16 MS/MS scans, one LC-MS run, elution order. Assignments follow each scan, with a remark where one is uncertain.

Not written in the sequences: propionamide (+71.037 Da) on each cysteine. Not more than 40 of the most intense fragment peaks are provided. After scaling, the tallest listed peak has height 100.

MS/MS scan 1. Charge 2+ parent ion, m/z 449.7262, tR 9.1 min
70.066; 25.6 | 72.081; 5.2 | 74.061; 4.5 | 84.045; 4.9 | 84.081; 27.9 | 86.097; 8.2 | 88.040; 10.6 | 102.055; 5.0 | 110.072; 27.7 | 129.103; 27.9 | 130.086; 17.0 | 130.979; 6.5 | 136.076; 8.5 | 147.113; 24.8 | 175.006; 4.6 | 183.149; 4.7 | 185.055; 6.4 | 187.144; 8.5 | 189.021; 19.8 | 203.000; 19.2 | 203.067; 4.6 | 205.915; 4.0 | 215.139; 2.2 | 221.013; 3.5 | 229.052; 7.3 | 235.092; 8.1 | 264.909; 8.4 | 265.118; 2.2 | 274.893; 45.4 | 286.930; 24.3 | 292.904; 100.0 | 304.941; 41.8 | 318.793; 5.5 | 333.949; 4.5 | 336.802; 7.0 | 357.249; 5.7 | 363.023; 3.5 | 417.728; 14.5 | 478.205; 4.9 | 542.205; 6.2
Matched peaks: 70.066 P immonium; 84.045 E-18 immonium; 84.081 K-17 immonium; 86.097 L/I immonium; 102.055 E immonium; 110.072 H immonium; 129.103 y1-18; 130.086 y1-17; 147.113 y1; 357.249 y3; 417.728 precursor-64^2; 478.205 b4-64; 542.205 b4
Peptide call: HM(ox)QEPLK
Conf.: probable
Close rivals: none
Error: +0.0 ppm | Protein match: Microtubule-associated protein 1A (MAP1A, P78559)

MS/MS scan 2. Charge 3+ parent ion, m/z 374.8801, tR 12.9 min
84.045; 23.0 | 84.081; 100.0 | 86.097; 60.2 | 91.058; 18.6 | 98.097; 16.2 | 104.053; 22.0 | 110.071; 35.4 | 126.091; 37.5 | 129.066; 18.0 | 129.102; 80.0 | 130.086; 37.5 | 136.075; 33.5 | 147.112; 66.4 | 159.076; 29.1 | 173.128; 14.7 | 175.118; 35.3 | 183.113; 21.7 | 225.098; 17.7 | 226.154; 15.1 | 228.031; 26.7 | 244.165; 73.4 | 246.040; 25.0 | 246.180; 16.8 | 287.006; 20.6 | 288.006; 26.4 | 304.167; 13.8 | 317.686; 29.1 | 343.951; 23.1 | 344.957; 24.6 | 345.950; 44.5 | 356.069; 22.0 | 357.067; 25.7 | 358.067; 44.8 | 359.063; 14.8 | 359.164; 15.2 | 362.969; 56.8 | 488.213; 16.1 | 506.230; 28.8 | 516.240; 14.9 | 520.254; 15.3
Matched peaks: 84.045 E-18 immonium; 84.081 K-17 immonium; 86.097 L/I immonium; 110.071 H immonium; 129.102 y1-18; 130.086 y1-17; 147.112 y1; 225.098 b2; 246.180 y2
Peptide call: SHKNPAEIVK
Conf.: probable
Close rivals: none
Error: -0.7 ppm | Protein match: Calcium-binding protein 39-like (CAB39L, Q9H9S4)

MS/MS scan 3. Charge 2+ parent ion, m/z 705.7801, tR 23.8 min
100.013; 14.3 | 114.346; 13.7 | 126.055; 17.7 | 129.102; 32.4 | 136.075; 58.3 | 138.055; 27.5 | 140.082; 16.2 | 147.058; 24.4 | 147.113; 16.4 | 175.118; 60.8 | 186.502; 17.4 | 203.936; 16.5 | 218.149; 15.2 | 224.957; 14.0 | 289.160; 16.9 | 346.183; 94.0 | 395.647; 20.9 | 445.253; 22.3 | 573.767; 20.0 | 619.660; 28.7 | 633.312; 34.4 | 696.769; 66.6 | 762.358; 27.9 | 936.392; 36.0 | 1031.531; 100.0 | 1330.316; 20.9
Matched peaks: 175.118 y1; 289.160 y3; 346.183 y4; 633.312 y6; 696.769 precursor-18^2; 762.358 y7; 936.392 y8
Peptide call: QGCDCECLGGGR
Conf.: confident
Close rivals: none
Error: -2.1 ppm | Protein match: 14 kDa phosphohistidine phosphatase (PHPT1, Q9NRX4)

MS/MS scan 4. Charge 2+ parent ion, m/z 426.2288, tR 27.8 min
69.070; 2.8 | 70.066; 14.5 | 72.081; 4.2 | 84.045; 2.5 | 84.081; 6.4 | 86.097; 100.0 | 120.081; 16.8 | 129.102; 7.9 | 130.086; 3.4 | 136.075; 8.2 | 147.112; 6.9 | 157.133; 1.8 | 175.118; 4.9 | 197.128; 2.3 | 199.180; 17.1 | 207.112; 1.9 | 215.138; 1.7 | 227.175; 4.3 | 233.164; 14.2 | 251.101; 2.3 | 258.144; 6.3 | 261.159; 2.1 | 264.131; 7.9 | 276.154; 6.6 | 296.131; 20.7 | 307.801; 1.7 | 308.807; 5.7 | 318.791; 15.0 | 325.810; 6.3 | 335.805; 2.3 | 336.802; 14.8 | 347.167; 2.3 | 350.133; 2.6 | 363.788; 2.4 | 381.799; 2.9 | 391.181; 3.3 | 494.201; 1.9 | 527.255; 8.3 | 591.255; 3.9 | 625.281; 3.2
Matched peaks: 84.045 E-18 immonium; 84.081 K-17 immonium; 86.097 L/I immonium; 129.102 y1-18; 130.086 y1-17; 136.075 Y immonium; 147.112 y1; 199.180 a2; 227.175 b2; 258.144 y2-18; 276.154 y2; 350.133 int AYD; 391.181 y3; 625.281 y5
Peptide call: ILAYDEK
Conf.: probable
Close rivals: none
Error: -0.7 ppm | Protein match: A-type potassium channel modulatory protein DPP6 (DPP6, P42658)

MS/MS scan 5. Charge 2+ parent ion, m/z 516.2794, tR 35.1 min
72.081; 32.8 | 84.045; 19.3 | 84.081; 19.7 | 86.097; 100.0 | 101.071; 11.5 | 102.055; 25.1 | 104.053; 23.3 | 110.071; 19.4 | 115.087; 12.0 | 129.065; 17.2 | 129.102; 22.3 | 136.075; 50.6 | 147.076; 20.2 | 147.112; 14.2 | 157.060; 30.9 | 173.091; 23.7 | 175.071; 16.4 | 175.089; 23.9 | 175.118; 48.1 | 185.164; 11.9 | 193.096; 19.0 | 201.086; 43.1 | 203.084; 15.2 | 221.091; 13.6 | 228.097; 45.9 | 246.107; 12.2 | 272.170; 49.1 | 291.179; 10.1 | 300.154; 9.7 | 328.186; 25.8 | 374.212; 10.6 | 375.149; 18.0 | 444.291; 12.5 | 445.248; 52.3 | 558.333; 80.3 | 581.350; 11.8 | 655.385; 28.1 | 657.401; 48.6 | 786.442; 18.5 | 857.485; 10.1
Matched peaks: 72.081 V immonium; 84.045 E-18 immonium; 86.097 L/I immonium; 101.071 Q immonium; 102.055 E immonium; 147.076 a2; 157.060 b2-18; 173.091 int AE-28; 175.071 b2; 175.118 y1; 201.086 int AE; 228.097 b3-18; 246.107 b3; 300.154 int AEV; 374.212 y3; 375.149 b4; 445.248 y4; 558.333 y5; 657.401 y6; 786.442 y7; 857.485 y8
Peptide call: SSAEVIAQAR
Conf.: confident
Close rivals: none
Error: +3.4 ppm | Protein match: Dihydropyrimidinase-related protein 2 (DPYSL2, Q16555)

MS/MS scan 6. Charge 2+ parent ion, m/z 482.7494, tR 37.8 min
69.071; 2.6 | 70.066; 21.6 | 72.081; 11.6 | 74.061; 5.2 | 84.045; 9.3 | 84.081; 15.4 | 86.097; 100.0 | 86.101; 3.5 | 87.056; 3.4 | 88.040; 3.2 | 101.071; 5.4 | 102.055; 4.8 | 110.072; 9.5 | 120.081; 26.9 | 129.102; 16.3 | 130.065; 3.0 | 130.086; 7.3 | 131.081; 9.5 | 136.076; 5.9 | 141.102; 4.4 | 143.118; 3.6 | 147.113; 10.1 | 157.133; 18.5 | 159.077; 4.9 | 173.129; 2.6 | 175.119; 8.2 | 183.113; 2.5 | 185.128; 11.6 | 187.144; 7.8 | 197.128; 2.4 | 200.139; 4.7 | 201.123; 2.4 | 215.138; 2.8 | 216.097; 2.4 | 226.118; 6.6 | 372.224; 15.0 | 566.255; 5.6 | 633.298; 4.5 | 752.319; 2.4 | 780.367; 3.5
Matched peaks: 70.066 P immonium; 84.045 Q-17 immonium; 84.081 K-17 immonium; 86.097 L/I immonium; 101.071 Q immonium; 120.081 F immonium; 129.102 y1-18; 130.086 y1-17; 147.113 y1; 157.133 a2; 185.128 b2; 226.118 int PQ; 372.224 y3; 633.298 y5; 780.367 y6
Peptide call: IAFSCPQK
Conf.: confident
Close rivals: none
Error: -0.6 ppm | Protein match: Glyoxalase domain-containing protein 4 (GLOD4, Q9HC38)

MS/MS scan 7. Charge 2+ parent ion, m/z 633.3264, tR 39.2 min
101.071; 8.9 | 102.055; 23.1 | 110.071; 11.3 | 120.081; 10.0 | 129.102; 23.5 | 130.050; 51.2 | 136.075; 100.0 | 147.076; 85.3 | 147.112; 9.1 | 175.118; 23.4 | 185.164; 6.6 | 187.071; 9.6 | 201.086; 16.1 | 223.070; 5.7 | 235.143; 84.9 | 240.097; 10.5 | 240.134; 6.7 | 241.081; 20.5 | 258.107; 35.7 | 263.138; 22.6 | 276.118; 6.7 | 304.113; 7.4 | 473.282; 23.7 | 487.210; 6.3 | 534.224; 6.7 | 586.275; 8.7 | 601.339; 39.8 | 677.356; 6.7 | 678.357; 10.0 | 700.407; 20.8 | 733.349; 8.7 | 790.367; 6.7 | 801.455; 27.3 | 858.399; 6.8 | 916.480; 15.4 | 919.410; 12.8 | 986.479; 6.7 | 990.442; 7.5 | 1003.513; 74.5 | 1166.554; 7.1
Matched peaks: 101.071 Q immonium; 136.075 Y immonium; 175.118 y1; 235.143 a2; 263.138 b2; 304.113 int SDT; 473.282 y4; 601.339 y5; 700.407 y6; 801.455 y7; 916.480 y8; 986.479 y9-17; 1003.513 y9
Peptide call: VYSDTVQGQLR
Conf.: confident
Close rivals: none
Error: -2.3 ppm | Protein match: Neurofascin (NFASC, O94856)

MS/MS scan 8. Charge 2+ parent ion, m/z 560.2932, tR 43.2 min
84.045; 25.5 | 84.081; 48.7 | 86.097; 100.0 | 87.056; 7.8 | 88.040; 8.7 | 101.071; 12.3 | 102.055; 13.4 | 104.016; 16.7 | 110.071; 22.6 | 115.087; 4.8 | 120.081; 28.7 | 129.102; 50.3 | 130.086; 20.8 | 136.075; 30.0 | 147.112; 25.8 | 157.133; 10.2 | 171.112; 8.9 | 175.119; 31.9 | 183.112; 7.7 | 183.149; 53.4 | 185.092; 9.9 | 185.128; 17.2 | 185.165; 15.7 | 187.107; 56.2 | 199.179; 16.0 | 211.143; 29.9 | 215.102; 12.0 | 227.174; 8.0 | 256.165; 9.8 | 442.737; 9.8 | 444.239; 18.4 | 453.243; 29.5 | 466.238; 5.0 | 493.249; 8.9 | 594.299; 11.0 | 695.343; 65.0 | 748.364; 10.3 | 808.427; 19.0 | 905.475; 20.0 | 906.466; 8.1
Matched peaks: 84.045 Q-17 immonium; 86.097 L/I immonium; 88.040 a1; 101.071 Q immonium; 136.075 Y immonium; 175.119 y1; 183.149 int PL-28; 187.107 a2; 211.143 int PL; 215.102 b2; 444.239 y7-18^2; 453.243 y7^2; 466.238 y3; 594.299 y4; 695.343 y5; 808.427 y6; 905.475 y7
Peptide call: DVPLTQYQR
Conf.: confident
Close rivals: none
Error: -0.2 ppm | Protein match: MAP6 domain-containing protein 1 (MAP6D1, Q9H9H5)

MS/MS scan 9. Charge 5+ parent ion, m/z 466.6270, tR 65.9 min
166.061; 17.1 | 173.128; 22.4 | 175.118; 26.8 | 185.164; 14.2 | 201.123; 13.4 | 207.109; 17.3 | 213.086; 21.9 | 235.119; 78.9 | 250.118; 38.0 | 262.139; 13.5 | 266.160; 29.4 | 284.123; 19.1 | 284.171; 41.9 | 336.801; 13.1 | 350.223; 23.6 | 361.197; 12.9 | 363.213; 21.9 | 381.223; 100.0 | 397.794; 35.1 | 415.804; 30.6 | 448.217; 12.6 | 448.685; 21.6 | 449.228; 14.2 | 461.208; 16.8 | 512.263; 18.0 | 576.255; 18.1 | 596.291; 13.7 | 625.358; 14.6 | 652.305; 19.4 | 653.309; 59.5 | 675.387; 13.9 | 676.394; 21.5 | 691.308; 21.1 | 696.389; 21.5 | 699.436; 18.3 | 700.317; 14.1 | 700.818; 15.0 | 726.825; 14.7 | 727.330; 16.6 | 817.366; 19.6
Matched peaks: 266.160 y2-18; 284.123 b3; 284.171 y2; 363.213 y3-18; 381.223 y3; 512.263 y4; 696.389 y6; 726.825 b14-18^2; 727.330 b14-17^2; 817.366 b15^2
Peptide call: APDATADTGRHEFTYALMPHK
Conf.: probable
Close rivals: none
Error: +1.2 ppm | Protein match: Alpha-mannosidase 2C1 (MAN2C1, Q9NTJ4)

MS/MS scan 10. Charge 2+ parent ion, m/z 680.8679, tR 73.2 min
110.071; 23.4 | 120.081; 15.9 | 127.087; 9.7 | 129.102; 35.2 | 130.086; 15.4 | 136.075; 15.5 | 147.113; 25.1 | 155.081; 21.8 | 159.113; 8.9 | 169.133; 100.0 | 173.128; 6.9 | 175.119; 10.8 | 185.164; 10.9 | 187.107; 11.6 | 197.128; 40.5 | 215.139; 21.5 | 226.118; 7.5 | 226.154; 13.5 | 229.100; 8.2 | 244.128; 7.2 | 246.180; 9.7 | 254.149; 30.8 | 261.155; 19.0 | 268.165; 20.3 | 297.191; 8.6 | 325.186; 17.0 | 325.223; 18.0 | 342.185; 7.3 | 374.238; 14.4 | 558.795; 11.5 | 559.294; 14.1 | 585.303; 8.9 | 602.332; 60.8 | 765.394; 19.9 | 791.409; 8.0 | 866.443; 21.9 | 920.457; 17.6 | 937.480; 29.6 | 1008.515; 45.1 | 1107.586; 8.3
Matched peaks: 127.087 int GP-28; 129.102 a2; 130.086 y1-17; 136.075 Y immonium; 147.113 y1; 155.081 int GP; 169.133 int PV-28; 197.128 int PV; 226.154 a3; 229.100 int PM; 244.128 y2-17; 254.149 b3; 261.155 y2; 268.165 int PVA; 325.186 int GPVA; 342.185 int PML; 374.238 y3; 585.303 y5-17; 602.332 y5; 765.394 y6; 866.443 y7; 920.457 y8-17; 937.480 y8; 1008.515 y9; 1107.586 y10
Peptide call: VGPVAATYPMLNK
Conf.: confident
Close rivals: none
Error: -0.6 ppm | Protein match: Inositol-3-phosphate synthase 1 (ISYNA1, Q9NPH2)

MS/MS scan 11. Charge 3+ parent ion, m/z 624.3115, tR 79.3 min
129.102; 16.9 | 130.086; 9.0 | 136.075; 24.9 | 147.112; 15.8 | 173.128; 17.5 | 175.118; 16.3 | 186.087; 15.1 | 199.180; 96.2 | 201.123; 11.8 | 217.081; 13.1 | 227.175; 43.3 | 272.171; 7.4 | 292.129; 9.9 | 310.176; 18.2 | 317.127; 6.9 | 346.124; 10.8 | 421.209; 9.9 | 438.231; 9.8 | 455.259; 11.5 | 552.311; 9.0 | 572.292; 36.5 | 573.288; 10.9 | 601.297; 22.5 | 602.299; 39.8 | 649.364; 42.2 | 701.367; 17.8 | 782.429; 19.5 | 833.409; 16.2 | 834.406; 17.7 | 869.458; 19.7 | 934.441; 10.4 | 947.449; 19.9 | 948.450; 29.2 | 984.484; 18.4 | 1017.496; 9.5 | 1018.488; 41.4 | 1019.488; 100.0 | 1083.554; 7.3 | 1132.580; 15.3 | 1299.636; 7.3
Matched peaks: 136.075 Y immonium; 173.128 a2; 175.118 y1; 201.123 b2; 346.124 int SEE; 572.292 b5; 782.429 y6; 869.458 y7; 984.484 y8; 1083.554 y9; 1299.636 b12
Peptide call: ISEELTDVDSPLPHYR
Conf.: confident
Close rivals: none
Error: +1.0 ppm | Protein match: Ermin (ERMN, Q8TAM6)

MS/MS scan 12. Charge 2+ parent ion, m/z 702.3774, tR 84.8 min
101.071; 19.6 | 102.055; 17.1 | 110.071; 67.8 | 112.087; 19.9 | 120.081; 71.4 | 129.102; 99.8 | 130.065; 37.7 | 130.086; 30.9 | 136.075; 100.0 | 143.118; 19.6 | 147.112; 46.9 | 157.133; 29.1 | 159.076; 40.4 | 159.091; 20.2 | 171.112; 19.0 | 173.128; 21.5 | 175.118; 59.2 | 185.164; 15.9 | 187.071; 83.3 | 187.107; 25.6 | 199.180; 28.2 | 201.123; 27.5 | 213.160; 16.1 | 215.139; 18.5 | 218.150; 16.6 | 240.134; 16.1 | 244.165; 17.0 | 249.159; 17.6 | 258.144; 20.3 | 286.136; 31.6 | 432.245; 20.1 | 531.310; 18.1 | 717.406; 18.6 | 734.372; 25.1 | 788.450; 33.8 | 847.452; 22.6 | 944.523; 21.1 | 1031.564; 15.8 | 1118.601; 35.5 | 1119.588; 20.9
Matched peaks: 129.102 y1-18; 130.086 y1-17; 147.112 y1; 159.076 a2; 187.071 b2; 201.123 y2-17; 218.150 y2; 258.144 a3; 286.136 b3; 432.245 y4; 531.310 y5; 717.406 y7; 788.450 y8; 944.523 y10; 1031.564 y11; 1118.601 y12
Peptide call: DAVSSGVASVVDVAK
Conf.: probable
Close rivals: none
Error: +7.0 ppm | Protein match: Perilipin-4 (PLIN4, Q96Q06)

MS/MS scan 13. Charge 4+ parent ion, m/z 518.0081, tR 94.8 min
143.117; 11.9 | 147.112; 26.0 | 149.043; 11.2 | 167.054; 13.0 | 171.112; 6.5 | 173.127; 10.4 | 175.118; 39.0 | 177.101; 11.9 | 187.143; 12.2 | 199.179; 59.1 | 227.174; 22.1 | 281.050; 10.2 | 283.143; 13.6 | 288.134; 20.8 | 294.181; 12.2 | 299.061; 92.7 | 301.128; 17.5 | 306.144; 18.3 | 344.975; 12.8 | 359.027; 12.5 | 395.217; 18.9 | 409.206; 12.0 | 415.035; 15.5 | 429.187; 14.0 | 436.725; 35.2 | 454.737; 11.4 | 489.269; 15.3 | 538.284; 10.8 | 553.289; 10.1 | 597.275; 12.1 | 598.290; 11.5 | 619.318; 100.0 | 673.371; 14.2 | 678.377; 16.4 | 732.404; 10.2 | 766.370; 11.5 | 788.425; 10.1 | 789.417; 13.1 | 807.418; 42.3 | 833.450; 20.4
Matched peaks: 147.112 y1; 301.128 b2; 429.187 b3; 538.284 y4; 597.275 b5-18; 766.370 b12^2; 788.425 y6
Peptide call: YHQVSLFYNELHYVEK
Conf.: probable
Close rivals: none
Error: -1.0 ppm | Protein match: Formin-like protein 2 (FMNL2, Q96PY5)

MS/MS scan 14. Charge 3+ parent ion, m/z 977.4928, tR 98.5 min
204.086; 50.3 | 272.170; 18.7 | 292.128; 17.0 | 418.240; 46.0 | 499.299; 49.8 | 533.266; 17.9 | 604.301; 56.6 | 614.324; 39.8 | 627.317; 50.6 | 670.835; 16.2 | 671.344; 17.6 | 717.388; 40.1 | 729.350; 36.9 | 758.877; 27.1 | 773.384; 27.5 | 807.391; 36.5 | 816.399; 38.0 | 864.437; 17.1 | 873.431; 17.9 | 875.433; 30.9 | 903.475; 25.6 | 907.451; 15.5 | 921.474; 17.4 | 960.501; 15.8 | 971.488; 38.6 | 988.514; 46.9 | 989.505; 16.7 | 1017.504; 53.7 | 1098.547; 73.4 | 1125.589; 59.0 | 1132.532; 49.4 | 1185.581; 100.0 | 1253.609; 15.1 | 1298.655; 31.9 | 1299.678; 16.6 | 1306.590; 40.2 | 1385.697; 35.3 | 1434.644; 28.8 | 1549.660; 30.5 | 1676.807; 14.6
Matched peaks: 627.317 b11^2; 670.835 b12^2; 873.431 y7; 960.501 b9-18; 971.488 precursor-18^3; 1098.547 y19^2; 1125.589 b10; 1253.609 b11
Peptide call: HIENQLGVSFQSHLPELQQFQHEGK
Conf.: possible
Close rivals: none

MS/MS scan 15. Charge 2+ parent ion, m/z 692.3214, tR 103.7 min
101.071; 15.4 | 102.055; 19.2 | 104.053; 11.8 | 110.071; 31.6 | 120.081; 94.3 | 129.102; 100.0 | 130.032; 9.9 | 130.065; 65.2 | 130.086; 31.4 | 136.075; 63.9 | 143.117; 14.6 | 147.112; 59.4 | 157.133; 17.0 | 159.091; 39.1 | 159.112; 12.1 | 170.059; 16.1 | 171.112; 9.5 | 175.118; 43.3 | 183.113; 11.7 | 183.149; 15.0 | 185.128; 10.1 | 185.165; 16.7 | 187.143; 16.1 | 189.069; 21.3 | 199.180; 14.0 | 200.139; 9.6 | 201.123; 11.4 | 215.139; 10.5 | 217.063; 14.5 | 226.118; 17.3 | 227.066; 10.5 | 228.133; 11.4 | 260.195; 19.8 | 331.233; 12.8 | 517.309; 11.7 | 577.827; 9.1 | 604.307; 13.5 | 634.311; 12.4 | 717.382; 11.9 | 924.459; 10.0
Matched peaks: 102.055 E immonium; 104.053 M immonium; 120.081 F immonium; 129.102 y1-18; 130.086 y1-17; 147.112 y1; 159.091 W immonium; 189.069 a1; 217.063 b1; 260.195 y2; 331.233 y3; 517.309 y4; 924.459 y7
Peptide call: (ac)-CDKEFMWALK
Conf.: probable
Close rivals: none
Error: -5.8 ppm | Protein match: Myotrophin (MTPN, P58546)

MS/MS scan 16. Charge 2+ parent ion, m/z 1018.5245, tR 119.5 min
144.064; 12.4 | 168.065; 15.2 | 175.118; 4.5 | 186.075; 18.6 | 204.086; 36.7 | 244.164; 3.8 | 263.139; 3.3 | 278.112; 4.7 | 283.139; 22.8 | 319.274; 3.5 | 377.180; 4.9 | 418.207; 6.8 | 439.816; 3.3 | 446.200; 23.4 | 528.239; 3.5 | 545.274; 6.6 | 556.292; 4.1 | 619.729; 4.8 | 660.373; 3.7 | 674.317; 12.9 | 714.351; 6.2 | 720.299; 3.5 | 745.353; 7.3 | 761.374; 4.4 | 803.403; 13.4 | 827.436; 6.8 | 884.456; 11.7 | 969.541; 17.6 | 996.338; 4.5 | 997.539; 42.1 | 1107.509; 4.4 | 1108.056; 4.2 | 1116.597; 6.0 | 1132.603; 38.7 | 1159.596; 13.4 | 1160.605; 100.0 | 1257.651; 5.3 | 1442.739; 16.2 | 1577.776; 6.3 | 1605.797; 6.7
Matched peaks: 263.139 int YV; 278.112 int NY; 283.139 int PAN; 377.180 int NYV; 446.200 int YPAN; 545.274 int PANYV; 674.317 int PANYVE; 714.351 b7; 761.374 y7-18; 803.403 b15^2; 827.436 b8; 884.456 b9; 969.541 a10; 997.539 b10; 1132.603 a11; 1160.605 b11; 1257.651 b12; 1442.739 b14; 1577.776 y15-17; 1605.797 b15
Peptide call: GRLDSGQLGLYPANYVEAI
Conf.: probable
Close rivals: none
Error: -1.5 ppm | Protein match: Protein kinase C and casein kinase substrate in neurons protein 1 (PACSIN1, Q9BY11)

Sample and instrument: The sample analysed here came from Homo sapiens. Pathological Tau was isolated from post-mortem brain tissue of people with different tauopathies to find disease-specific molecular features. This subset compares progressive supranuclear palsy, corticobasal degeneration and Pick's disease in one brain region (Brodmann area 39). Brain homogenised, sarkosyl-insoluble fraction isolated, FASP digestion with trypsin, C18 desalting; nanoLC (120 min gradient, C18) on Q Exactive, label-free DDA with HCD. Sample details: material: brain tissue, Brodmann area 39; extract: sarkosyl-insoluble fraction; clinical group: corticobasal degeneration. Digestion of the proteins employed trypsin. Instrument: Q Exactive HF; fragmentation: HCD.